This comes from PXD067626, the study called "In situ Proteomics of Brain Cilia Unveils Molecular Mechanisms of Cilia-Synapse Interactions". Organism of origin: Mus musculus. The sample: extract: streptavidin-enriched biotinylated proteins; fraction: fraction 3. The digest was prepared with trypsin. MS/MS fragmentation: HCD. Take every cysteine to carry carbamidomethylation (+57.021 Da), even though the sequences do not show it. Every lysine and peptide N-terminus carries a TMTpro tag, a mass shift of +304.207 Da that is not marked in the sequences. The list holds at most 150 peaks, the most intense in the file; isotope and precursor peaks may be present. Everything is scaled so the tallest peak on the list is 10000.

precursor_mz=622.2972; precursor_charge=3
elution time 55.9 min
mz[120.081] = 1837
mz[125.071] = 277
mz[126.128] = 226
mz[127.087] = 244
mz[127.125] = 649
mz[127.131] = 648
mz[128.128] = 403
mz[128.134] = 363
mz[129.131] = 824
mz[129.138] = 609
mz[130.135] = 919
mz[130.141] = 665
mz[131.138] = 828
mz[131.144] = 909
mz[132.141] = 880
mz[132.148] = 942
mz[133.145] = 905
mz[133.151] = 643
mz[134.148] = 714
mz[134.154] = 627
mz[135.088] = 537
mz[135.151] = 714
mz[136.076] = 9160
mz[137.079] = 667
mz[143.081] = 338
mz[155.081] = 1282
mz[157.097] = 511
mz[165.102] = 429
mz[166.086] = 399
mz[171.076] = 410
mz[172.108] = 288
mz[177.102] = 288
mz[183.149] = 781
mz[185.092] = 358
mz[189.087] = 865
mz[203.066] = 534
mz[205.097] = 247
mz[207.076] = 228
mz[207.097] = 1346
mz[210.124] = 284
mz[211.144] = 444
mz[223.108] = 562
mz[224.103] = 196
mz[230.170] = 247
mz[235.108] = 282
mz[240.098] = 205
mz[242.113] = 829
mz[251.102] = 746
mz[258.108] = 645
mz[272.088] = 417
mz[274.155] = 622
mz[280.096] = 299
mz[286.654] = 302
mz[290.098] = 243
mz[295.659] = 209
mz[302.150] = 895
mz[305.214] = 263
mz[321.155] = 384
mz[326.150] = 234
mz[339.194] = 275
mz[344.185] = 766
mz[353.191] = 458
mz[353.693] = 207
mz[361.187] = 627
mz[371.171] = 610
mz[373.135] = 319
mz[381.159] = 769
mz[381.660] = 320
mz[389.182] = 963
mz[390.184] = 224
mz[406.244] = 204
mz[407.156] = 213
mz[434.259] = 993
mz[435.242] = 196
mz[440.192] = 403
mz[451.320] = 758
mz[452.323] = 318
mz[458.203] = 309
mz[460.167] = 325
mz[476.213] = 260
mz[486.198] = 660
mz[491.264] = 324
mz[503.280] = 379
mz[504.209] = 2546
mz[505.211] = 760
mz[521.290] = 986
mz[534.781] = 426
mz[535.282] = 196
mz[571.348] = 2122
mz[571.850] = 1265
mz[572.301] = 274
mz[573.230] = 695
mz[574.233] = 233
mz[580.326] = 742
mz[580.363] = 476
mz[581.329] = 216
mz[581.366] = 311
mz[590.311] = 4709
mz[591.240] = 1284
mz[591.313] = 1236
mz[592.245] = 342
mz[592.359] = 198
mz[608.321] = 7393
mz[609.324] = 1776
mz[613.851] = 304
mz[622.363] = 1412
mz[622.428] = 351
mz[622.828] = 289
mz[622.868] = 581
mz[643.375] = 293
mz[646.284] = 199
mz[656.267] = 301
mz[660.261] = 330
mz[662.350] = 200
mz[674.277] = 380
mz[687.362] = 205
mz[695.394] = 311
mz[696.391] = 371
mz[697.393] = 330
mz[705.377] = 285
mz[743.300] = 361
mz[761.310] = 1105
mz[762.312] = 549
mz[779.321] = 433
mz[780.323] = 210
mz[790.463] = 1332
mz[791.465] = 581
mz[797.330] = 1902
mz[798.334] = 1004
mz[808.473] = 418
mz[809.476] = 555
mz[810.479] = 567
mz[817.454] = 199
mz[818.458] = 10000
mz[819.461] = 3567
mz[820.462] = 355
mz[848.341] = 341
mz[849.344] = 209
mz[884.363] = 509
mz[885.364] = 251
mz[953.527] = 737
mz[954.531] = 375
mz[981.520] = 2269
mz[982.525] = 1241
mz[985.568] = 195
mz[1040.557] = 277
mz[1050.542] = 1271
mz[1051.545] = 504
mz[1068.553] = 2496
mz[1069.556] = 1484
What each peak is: F immonium (120.081), reporter ion (126.128), PG-CO internal (127.087), reporter ion (127.125), reporter ion (127.131), reporter ion (128.128), reporter ion (128.134), reporter ion (129.131), reporter ion (129.138), reporter ion (130.135), reporter ion (130.141), reporter ion (131.138), reporter ion (131.144), reporter ion (132.141), reporter ion (132.148), reporter ion (133.145), reporter ion (133.151), reporter ion (134.148), reporter ion (134.154), reporter ion (135.151), Y immonium (136.076), Y immonium isotope (137.079), PG internal (155.081), SP-CO internal (157.097), GF-CO internal (177.102), PL-CO internal (183.149), SP internal (185.092), y2-H2O (189.087), SD internal (203.066), GF internal (205.097), y2 (207.097), PL internal (211.144), YS-CO internal (223.108), SPG-H2O internal (224.103), FS internal (235.108), SPG internal (242.113), YS internal (251.102), SDS-H2O internal (272.088), SDS internal (290.098), PGF internal (302.150), cleaved tag (305.214), SPGF internal (389.182), SPGF internal isotope (390.184), GFSD internal (407.156), b1 (434.259), b2-H2O (503.280), PGFSD internal (504.209), PGFSD internal isotope (505.211), b2 (521.290), a3 (580.326), a3 isotope (581.329), b3-H2O (590.311), PGFSDS internal (591.240), b3-H2O isotope (591.313), PGFSDS internal isotope (592.245), b3 (608.321), b3 isotope (609.324), b4-H2O (687.362), b4 (705.377), y8-H2O (779.321), y8-H2O isotope (780.323), a5 (790.463), a5 isotope (791.465), y8 (797.330), y8 isotope (798.334), b5 (818.458), b5 isotope (819.461), b5 2nd isotope (820.462), y9 (884.363), y9 isotope (885.364), a6 (953.527), a6 isotope (954.531), b6 (981.520), b6 isotope (982.525), a7 (1040.557), b7-H2O (1050.542), b7-H2O isotope (1051.545), b7 (1068.553), b7 isotope (1069.556)
Call: ESSPLYSPGFSDSTS (confidence 0.99)
PTMs: only the fixed ones
Formula: C75[13C]7H122N16[15N]2O31
Share of listed intensity explained: 75%
Bond coverage: 8 of 14
Order not fixed by the main ion series: P8-S13, T14-S15